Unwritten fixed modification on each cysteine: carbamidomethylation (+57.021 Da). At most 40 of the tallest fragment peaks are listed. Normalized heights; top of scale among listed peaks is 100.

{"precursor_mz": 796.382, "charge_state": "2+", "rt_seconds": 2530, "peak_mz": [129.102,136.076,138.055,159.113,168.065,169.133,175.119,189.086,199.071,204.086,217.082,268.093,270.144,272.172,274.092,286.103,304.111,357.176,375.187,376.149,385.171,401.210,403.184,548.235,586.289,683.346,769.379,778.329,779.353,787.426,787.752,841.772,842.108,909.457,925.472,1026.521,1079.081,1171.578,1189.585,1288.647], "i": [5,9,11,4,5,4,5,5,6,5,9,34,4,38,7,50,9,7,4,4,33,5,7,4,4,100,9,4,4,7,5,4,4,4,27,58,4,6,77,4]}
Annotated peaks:
| m/z | ion |
|---|---|
| 136.076 | imm Y |
| 175.119 | y1 |
| 189.086 | a2 |
| 199.071 | b2-H2O |
| 217.082 | b2 |
| 272.172 | y2 |
| 286.103 | b3-H2O |
| 304.111 | b3 |
| 375.187 | a4 |
| 385.171 | b4-H2O |
| 401.210 | y3 |
| 403.184 | b4 |
| 548.235 | b5-H2O |
| 586.289 | y5 |
| 683.346 | y6 |
| 778.329 | b7-H2O |
| 925.472 | y8 |
| 1026.521 | y9 |
| 1171.578 | y10-H2O |
| 1189.585 | y10 |
| 1288.647 | y11 |
Candidate: DTSVYTELPNAEPR (99%)
PTMs: none
Calculated monoisotopic mass: 1590.7526 Da
Backbone bonds with an ion: 10 of 13
Protein match: Killer cell immunoglobulin-like receptor 3DL2 (KIR3DL2, P43630)
Taxon: Homo sapiens
Precursor neutral mass: 1590.749 Da
Residues the ladder does not order: D1-T2, E7-L8, N10-A11

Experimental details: The sample comes from Homo sapiens. Fragmentation used: HCD.